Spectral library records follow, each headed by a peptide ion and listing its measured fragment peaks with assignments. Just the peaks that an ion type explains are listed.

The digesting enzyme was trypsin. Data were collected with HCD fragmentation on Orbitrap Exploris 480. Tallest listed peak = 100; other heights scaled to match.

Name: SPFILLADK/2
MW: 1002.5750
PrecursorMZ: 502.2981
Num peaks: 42
120.0808 82 imm F
129.1022 14 y1-H2O+
130.0863 10 y1-NH3+
147.1128 21 y1+
157.0971 90 a2+
185.0920 56 b2+
185.1281 2 int LA
199.1804 12 int IL-CO
217.1334 25 int PF-CO
227.1753 18 int IL
233.1647 50 int FI-CO
244.1290 5 y2-H2O+
245.1134 2 y2-NH3+
245.1281 24 int PF
261.1594 27 int FI
262.1396 24 y2+
298.2126 4 int LLA
300.1553 3 int LAD
314.1500 9 b3-H2O+
332.1603 40 b3+
333.1776 34 y3+
340.2594 4 int ILL
358.2125 11 int PFI
374.2434 14 int FIL
411.2943 2 int ILLA
413.2385 7 int LLAD
417.2494 7 a4+
445.2439 9 b4+
446.2604 40 y4+
458.7786 69 y8++
471.2952 6 int PFIL
487.3279 3 int FILL
493.2881 3 precursor-H2O++
530.3328 2 a5+
541.3314 3 y5-H2O+
558.3240 5 b5+
559.3447 81 y5+
584.3809 3 int PFILL
671.4113 2 b6+
672.4288 80 y6+
819.4970 100 y7+
916.5505 8 y8+
Probability correct: 0.90

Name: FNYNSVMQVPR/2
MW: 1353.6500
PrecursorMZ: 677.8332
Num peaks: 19
101.0709 10 imm Q
120.0808 100 imm F
136.0758 41 imm Y
175.1189 29 y1+
234.1239 12 a2+
245.0913 13 b2-NH3+
255.1449 8 y2-NH3+
262.1183 65 b2+
272.1716 56 y2+
371.2407 17 y3+
425.1803 7 b3+
499.2980 17 y4+
630.3395 53 y5+
729.4086 30 y6+
816.4401 47 y7+
913.4610 9 y8-NH3+
930.4819 51 y8+
1076.5198 7 y9-NH3+
1093.5459 53 y9+
Probability correct: 0.99

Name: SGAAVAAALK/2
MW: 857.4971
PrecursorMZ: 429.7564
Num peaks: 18
117.0659 26 a2+
129.1023 86 y1-H2O+
130.0863 22 y1-NH3+
145.0609 100 b2+
147.1129 67 y1+
214.1187 12 int AAA
216.0979 76 b3+
242.1501 24 int AAV
260.1967 19 y2+
287.1349 30 b4+
313.1866 14 int AAVA
331.2345 14 y3+
402.2714 16 y4+
473.3085 71 y5+
572.3770 73 y6+
643.4139 78 y7+
714.4517 30 y8+
771.4752 16 y9+
Probability correct: 0.99

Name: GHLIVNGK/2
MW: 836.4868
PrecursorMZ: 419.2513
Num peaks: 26
110.0713 17 imm H
129.1022 25 y1-H2O+
130.0863 12 y1-NH3+
147.1129 17 y1+
167.0927 34 a2+
186.1236 4 y2-H2O+
195.0877 100 b2+
199.1804 5 int LI-CO
204.1342 21 y2+
223.1553 2 int HL-CO
227.1754 8 int LI
251.1503 3 int HL
290.1618 3 b3-H2O+
301.1505 10 y3-NH3+
308.1718 32 b3+
318.1771 29 y3+
390.7400 14 y7++
400.2184 7 y4-NH3+
410.7389 4 precursor-NH3++
417.2455 21 y4+
421.2556 8 b4+
513.3027 4 y5-NH3+
520.3244 5 b5+
530.3295 26 y5+
626.3868 6 y6-NH3+
643.4136 45 y6+
Probability correct: 0.99